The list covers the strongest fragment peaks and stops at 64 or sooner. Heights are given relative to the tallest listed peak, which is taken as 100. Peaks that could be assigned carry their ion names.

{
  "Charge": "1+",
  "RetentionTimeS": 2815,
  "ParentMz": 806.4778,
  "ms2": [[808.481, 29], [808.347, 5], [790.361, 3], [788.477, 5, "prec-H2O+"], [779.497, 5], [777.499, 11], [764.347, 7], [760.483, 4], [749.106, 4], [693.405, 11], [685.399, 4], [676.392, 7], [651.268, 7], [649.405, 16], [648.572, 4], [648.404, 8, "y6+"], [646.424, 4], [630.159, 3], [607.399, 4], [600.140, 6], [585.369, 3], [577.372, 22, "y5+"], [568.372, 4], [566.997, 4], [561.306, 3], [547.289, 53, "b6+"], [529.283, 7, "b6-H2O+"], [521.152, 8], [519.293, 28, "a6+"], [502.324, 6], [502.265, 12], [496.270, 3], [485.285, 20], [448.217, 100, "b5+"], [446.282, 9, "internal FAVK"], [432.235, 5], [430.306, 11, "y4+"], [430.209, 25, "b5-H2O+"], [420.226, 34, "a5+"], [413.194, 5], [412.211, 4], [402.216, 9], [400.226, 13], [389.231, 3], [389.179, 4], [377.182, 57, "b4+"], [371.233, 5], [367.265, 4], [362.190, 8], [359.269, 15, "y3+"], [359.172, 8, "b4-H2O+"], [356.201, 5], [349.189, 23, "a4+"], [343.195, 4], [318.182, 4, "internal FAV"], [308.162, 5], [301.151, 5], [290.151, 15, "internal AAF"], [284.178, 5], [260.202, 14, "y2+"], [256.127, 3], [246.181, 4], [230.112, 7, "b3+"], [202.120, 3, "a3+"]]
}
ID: SAAFAVKL
Estimated probability: 95%
Chemical formula: C38H63N9O10
Theoretical neutral mass: 805.4698 Da
Mass error: +0.9 ppm
Backbone bonds with an ion: 5 of 7
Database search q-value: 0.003
Protein match: eIF5-mimic protein 2 (BZW1, Q7L1Q6)
Position in protein: 182-189
Protein's organism: Homo sapiens
Measured neutral mass: 805.471 Da

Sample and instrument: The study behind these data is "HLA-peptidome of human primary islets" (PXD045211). The specimen is from Homo sapiens. Recorded for this sample: material: pancreatic islets; clinical group: non-diabetic donor; treatment: none (untreated); extract: HLA class I-bound peptides (W6/32 immunoprecipitation). No digest: the peptides were measured without adding a protease. The experiment used timsTOF SCP as its mass spectrometer.